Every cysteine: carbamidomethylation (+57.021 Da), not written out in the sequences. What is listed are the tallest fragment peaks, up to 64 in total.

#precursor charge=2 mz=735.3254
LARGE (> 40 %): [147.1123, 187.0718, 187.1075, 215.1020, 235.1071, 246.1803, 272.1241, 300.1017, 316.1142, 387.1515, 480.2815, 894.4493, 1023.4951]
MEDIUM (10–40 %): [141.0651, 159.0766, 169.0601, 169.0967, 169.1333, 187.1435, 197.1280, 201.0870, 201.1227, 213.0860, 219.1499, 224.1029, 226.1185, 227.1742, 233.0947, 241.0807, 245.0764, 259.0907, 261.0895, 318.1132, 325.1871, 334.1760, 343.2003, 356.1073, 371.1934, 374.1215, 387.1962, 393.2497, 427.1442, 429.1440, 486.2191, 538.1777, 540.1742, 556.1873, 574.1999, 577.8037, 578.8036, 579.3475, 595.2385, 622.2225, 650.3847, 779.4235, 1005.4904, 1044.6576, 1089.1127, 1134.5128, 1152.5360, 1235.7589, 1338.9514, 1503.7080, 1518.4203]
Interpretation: EGMEEDEAVSFVK - firm
Mods: none | Chemical formula: C62H96N14O25S | Monoisotopic mass: 1468.6392 Da | Precursor mass error: -2.0 ppm | Share of listed intensity explained: 59% | Bonds covered: 11 of 12 | Protein: Proteasome subunit beta (MMYC01_210150, A0A175VNQ0) | Residues: 174-186 | Protein's organism: Madurella mycetomatis
Ion assignments:
147.11: y1
159.08: a2
169.06: b2-H2O
169.10: int. VS-H2O
187.07: b2
187.11: int. VS
201.09: int. EA
233.09: int. ME-CO
235.11: int. SF
241.08: int. EE-H2O
245.08: int. ED
246.18: y2
259.09: int. EE
261.09: int. ME
300.10: b3-H2O
316.11: int. DEA
318.11: b3
334.18: int. VSF
393.25: y3
429.14: b4-H2O
480.28: y4
579.35: y5
650.38: y6
779.42: y7
894.45: y8
1005.49: y9-H2O
1023.50: y9
1134.51: y10-H2O
1152.54: y10

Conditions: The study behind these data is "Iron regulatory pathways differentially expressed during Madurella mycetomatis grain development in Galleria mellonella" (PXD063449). Sample organism: Madurella mycetomatis. Mycelia grown 7 days in iron-deplete medium, ground in liquid nitrogen, SDS lysis, FASP tryptic digest; 250 ng peptides on Dionex RSLCnano with Q Exactive, 2 h 13 min gradient, Top15 DDA; Proteome Discoverer search. Sample details: strain: MM55; material: mycelia; treatment: iron limitation; time: 7 days; medium: iron-deplete yeast nitrogen base with glucose and glutamine, pH 6.5; extract: SDS lysate, FASP tryptic digest. The protease used was trypsin. Instrument: Q Exactive; fragmentation: HCD.